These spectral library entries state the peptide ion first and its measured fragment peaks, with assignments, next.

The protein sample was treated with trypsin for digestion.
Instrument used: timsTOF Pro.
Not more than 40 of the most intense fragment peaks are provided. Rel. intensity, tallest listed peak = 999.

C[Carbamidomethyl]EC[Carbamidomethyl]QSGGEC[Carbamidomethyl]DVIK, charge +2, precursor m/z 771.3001
262.0796; 125 | 262.0865; 73 (a2)
262.0966; 57 | 293.0735; 52
410.1249; 58 | 450.1087; 140 (b3)
520.6374; 59 | 522.2331; 60
561.2345; 83 | 578.1702; 212 (b4)
586.6956; 71 | 614.2660; 53
626.7721; 56 (y11^2) | 627.2715; 229
633.7581; 57 | 634.3256; 231 (y5)
639.2097; 64 | 647.1817; 113 (b5-H2O)
665.1891; 96 | 691.7835; 55
722.2211; 120 (b6) | 743.8242; 53
761.8539; 198 | 761.9949; 54
762.3513; 443 | 809.3702; 55
820.3809; 113 (y7) | 821.3818; 131
877.4044; 456 (y8) | 964.4354; 644 (y9)
1076.4705; 100 | 1092.4938; 55 (y10)
1093.4867; 104 | 1252.5265; 128 (y11)
1254.5372; 136 | 1479.5046; 121
1523.5831; 624 | 1540.6802; 348
1541.5959; 999 (parent) | 1543.7084; 399
Reliability: 0.99

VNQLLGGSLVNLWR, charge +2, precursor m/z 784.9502
243.1047; 22 | 297.1552; 34
314.1797; 29 (a3) | 325.1509; 40 (b3-NH3)
342.1747; 265 (b3) | 343.1880; 33 (y2-H2O)
356.1920; 31 (internal-NQL) | 361.1953; 29 (y2)
410.2383; 68 | 411.1910; 31
427.2643; 48 (a4) | 438.2316; 104 (b4-NH3)
455.2579; 193 (b4) | 457.3100; 23
469.2736; 47 (internal-NQLL) | 475.2830; 23
484.2632; 22 | 550.3124; 33
568.3456; 144 (b5) | 571.3031; 43 (y4-NH3)
588.3231; 163 (y4) | 597.3752; 23
624.3425; 38 | 641.3595; 31
669.3873; 53 (y12-H2O^2) | 687.3915; 166 (y5)
767.4200; 39 | 776.4421; 66 (parent-NH3^2)
777.4126; 25 | 800.4728; 122 (y6)
887.5156; 40 (y7) | 944.5306; 243 (y8)
1001.5497; 999 (y9) | 1048.5610; 28
1114.6348; 622 (y10) | 1147.5995; 35
1227.7195; 172 (y11) | 1338.7729; 72 (y12-NH3)
1355.7683; 49 (y12) | 1551.7614; 38
Reliability: 0.99

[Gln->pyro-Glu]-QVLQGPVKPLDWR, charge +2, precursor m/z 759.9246
274.1006; 24 | 319.1195; 50
324.1945; 19 (b3) | 327.1461; 20
347.1162; 23 | 361.1967; 151 (y2)
422.2114; 17 | 452.2530; 22 (b4)
460.1986; 39 | 505.7926; 17 (y8^2)
506.2920; 18 (y8^2 M+1) | 509.2686; 56 (b5)
669.3342; 17 (y5-NH3) | 677.3923; 19
686.3594; 223 (y5) | 686.4030; 42
706.3947; 18 | 750.3965; 42
814.4510; 25 | 814.4547; 66 (y6)
874.4160; 32 | 897.4453; 23
914.5197; 62 | 961.4462; 66
996.5081; 21 | 1010.5717; 47 (y8)
1044.5663; 17 | 1060.5016; 34
1067.5972; 177 (y9) | 1131.5903; 35
1158.6461; 117 (b11) | 1173.5927; 16
1174.6052; 17 | 1177.6329; 38 (y10-H2O)
1195.6448; 19 (y10) | 1195.6746; 20
1308.7413; 67 (y11) | 1392.6349; 18
1518.7749; 32 | 1518.8367; 999 (parent)
Reliability: 0.99